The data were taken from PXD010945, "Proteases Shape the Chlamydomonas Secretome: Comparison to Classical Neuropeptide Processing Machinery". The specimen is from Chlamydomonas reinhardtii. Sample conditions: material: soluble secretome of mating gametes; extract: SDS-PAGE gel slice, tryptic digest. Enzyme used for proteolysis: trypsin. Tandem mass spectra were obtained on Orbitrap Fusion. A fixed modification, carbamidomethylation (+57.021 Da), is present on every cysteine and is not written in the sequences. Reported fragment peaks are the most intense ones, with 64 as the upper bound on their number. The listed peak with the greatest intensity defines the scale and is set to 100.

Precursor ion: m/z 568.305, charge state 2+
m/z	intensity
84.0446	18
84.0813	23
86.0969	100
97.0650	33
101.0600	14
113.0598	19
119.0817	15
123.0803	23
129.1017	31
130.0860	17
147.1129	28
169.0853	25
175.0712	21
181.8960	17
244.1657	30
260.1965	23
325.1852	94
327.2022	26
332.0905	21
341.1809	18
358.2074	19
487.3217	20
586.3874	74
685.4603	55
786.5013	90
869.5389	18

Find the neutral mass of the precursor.
1134.595 Da, i.e. (m/z − 1.00728) × 2.

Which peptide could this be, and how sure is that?
DSM[Oxidation]TVVNLLK (confidence 99%)

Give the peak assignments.
y1 = 147.11 | y2 = 260.20 | y4 = 487.32 | y5 = 586.39 | y6 = 685.46 | y7 = 786.50 | y1-H2O = 129.10 | y1-NH3 = 130.09 | y8-CH4SO = 869.54 | b3-H2O = 332.09 | a2 = 175.07 | internal VNL = 327.20 | imm K-NH3 = 84.08 | imm L/I = 86.10

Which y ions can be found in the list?
y1, y2, y4, y5, y6 and y7.

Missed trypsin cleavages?
It has none.

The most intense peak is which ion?
Ion: imm L/I. m/z: 86.0969. Corresponds to the immonium ion of leucine or isoleucine.